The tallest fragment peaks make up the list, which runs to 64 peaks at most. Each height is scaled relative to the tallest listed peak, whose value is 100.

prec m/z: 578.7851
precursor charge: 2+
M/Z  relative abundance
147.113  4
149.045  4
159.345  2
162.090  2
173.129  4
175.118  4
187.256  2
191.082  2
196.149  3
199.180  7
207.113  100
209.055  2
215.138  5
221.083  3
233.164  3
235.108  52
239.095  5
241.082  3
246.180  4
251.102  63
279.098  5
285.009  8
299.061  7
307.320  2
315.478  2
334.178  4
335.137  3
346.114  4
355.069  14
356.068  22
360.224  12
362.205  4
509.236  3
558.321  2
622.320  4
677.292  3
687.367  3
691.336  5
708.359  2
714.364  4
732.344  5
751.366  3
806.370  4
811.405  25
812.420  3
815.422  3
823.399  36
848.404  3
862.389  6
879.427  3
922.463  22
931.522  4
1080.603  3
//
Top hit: SFVDQGYNVK [0.99]
Modified residues: none
Mass error: -0.3 ppm
Explained intensity: 48%
Residues the ladder does not order: S1-F2, Q5-Y7
Annotation: y1 = 147.113 | y2 = 246.180 | y3 = 360.224 | y6 = 708.359 | y7 = 823.399 | y8 = 922.463 | b2 = 235.108 | b3 = 334.178 | y6-NH3 = 691.336 | y7-NH3 = 806.370 | a2 = 207.113 | int(GYN) = 335.137

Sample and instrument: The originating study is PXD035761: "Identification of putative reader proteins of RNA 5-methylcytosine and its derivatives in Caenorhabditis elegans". The sample derives from Caenorhabditis elegans. Recorded for this sample: material: whole worm lysate, RNA bait pulldown; time: gravid adult; medium: NGM plates with E. coli HB101. Protein cleavage by trypsin. The peptides were measured on Q Exactive. Where isotope peaks gave a fragment's charge, it was converted to its singly charged m/z.